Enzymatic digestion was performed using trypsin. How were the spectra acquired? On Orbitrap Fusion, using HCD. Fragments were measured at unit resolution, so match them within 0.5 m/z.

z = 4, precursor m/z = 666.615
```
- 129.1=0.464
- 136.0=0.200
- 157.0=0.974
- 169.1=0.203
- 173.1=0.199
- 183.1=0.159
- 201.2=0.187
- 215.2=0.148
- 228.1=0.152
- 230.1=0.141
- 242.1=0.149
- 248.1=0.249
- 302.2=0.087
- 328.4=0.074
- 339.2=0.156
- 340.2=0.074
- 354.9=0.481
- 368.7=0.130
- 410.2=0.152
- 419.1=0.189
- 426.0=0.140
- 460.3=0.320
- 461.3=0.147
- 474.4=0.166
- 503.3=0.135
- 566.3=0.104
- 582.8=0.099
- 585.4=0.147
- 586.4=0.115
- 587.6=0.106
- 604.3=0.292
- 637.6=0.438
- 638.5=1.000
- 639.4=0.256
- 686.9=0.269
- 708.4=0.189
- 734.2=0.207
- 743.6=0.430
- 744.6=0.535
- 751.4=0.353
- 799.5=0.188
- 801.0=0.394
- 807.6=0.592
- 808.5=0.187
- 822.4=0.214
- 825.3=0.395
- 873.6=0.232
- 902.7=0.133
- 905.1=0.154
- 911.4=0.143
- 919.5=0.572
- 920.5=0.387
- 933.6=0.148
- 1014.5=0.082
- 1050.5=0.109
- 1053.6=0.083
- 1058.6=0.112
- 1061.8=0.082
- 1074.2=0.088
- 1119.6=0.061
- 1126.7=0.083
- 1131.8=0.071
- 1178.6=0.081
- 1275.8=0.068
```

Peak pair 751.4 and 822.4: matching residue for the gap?
Here the gap is 71.0, a match for alanine (A) with its residue mass of 71.0.

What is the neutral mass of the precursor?
Taking the proton mass 1.00728 off the m/z and then multiplying by 4 gives 2662.431 Da.

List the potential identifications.
KTVFQPVHPIQPIQMPAFTTVQR (secure)

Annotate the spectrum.
157.0  y1-H2O
230.1  b2
426.0  b11+++
460.3  y8++
503.3  y4
604.3  y5 or b5
638.5  b11++
686.9  b12++
743.6  b13++
751.4  y6
807.6  b14++
822.4  y7
919.5  y8
920.5  y8 isotope
1050.5  y9
1119.6  a10
1131.8  b20++
1178.6  y10
1275.8  b11

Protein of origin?
CCR4-NOT transcription complex subunit 10 (Cnot10, Q8BH15), residues 721 to 743.